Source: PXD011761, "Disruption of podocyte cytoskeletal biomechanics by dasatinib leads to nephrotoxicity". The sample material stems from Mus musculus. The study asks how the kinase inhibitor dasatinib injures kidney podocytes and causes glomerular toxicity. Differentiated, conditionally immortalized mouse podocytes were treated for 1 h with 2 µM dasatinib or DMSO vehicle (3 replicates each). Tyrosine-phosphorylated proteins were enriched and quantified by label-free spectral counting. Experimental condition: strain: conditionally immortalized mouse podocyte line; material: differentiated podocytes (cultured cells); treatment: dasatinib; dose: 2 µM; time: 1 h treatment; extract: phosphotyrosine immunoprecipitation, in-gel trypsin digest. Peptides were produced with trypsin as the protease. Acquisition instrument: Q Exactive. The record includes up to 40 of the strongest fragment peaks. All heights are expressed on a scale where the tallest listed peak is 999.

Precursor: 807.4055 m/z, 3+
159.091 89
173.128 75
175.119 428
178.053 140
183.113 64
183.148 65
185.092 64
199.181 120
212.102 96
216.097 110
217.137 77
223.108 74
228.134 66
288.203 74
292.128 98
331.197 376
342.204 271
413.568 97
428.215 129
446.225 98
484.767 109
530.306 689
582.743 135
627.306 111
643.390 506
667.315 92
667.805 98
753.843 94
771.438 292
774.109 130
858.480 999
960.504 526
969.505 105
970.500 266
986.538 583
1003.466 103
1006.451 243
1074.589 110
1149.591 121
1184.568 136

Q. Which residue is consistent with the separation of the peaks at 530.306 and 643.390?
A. The gap is 113.084, which matches leucine or isoleucine (L/I), residue mass 113.084.

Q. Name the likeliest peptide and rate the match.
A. KLSVAC[Carbamidomethyl]FYGGTSYQSQINQIR
Conf.: near certain
Other possibilities: -

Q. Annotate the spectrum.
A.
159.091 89 ?
173.128 75 ?
175.119 428 y1
178.053 140 ?
183.113 64 ?
183.148 65 ?
185.092 64 ?
199.181 120 ?
212.102 96 ?
216.097 110 internal QS
217.137 77 ?
223.108 74 ?
228.134 66 internal IN
288.203 74 y2
292.128 98 internal YQ
331.197 376 ?
342.204 271 ?
413.568 97 ?
428.215 129 ?
446.225 98 ?
484.767 109 y8-H2O 2+
530.306 689 y4
582.743 135 ?
627.306 111 b12-H2O 2+
643.390 506 y5
667.315 92 ?
667.805 98 ?
753.843 94 ?
771.438 292 y6
774.109 130 ?
858.480 999 y7
960.504 526 ?
969.505 105 b8
970.500 266 ?
986.538 583 y8
1003.466 103 ?
1006.451 243 ?
1074.589 110 ?
1149.591 121 y9
1184.568 136 b11

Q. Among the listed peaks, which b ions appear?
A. b8 and b11.

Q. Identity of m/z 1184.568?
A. Assignment for m/z 1184.568: b11, i.e. the first 11 residues (KLSVACFYGGT), charge 1+.